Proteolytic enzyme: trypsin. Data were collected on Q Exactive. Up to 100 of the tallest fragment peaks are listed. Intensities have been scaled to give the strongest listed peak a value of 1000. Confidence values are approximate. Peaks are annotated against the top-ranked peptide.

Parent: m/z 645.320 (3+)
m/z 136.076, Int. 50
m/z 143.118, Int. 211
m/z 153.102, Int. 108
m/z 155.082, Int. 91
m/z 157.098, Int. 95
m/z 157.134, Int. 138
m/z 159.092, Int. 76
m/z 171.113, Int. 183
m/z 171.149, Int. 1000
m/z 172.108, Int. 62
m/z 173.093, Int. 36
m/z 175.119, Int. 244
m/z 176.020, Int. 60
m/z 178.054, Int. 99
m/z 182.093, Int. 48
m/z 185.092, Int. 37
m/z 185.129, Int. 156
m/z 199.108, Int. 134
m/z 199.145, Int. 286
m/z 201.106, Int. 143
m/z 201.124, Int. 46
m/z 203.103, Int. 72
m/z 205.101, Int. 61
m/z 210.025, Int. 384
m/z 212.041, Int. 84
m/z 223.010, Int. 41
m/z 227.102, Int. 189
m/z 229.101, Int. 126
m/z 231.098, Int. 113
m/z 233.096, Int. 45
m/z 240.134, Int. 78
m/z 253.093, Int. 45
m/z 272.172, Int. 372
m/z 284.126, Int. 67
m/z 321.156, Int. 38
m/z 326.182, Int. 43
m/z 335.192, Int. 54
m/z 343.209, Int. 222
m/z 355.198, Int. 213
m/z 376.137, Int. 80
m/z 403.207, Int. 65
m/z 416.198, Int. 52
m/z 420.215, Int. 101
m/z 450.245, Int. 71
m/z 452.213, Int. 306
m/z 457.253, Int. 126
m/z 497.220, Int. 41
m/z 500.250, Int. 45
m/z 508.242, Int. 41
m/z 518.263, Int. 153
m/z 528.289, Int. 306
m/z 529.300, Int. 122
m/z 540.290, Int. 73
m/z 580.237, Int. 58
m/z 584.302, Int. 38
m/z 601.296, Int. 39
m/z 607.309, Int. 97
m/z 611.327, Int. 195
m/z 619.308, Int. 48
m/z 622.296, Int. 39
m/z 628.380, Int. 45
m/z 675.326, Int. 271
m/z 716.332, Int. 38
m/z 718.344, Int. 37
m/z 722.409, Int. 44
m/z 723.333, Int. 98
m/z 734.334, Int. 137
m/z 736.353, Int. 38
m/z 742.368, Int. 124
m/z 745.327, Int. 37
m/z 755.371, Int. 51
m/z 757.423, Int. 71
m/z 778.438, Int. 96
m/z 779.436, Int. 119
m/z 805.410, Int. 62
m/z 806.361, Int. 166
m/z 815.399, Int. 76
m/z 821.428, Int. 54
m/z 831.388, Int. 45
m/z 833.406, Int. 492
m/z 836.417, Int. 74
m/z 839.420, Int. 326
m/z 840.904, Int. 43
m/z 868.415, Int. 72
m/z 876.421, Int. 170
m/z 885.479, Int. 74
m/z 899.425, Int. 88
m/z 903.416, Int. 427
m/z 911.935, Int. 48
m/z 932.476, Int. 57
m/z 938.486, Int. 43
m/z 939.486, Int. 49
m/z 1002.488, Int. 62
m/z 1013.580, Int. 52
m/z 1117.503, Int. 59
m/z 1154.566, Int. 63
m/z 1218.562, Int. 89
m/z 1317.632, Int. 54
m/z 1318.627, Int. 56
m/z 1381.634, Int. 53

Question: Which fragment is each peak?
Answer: 171.149 = a2, 903.416 = y8, 839.420 = y8-CH4SO, 452.213 = y8++, 528.289 = y5, 199.145 = b2, 675.326 = y6, 175.119 = y1, 343.209 = y3, 355.198 = int(PEK), 611.327 = y6-CH4SO, 806.361 = y7, 518.263 = int(PEKY), 734.334 = int(PEKYTD), 457.253 = y4, 742.368 = y7-CH4SO, 420.215 = y8-CH4SO++, 1218.562 = y11, 376.137 = int(PMM(ox)), 836.417 = y15-CH4SO++, 868.415 = y15++, 1154.566 = y11-CH4SO, 1002.488 = y9, 172.108 = y3++, 932.476 = b8, 1318.627 = y12-CH4SO iso1, 1317.632 = y12-CH4SO, 1381.634 = y12, 755.371 = y13++, 136.076 = imm(Y), 939.486 = y9-CH4SO iso1, 619.308 = int(PEKYT), 326.182 = y3-NH3, 938.486 = y9-CH4SO, 508.242 = int(KYTD)

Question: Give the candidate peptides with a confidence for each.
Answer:
1. VVPEKYTDVPMM(ox)ANPAR | 98%

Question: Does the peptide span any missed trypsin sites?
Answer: 1 found, after K5.

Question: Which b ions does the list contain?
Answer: b2 and b8.

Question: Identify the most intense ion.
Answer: Peak m/z 171.149 -> a2: the first 2 residues (VV), charge 1+, minus CO.

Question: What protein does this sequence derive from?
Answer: Uncharacterized protein (LtaPh_1015100, A0A640KAA9, Leishmania tarentolae), residues 181 to 197.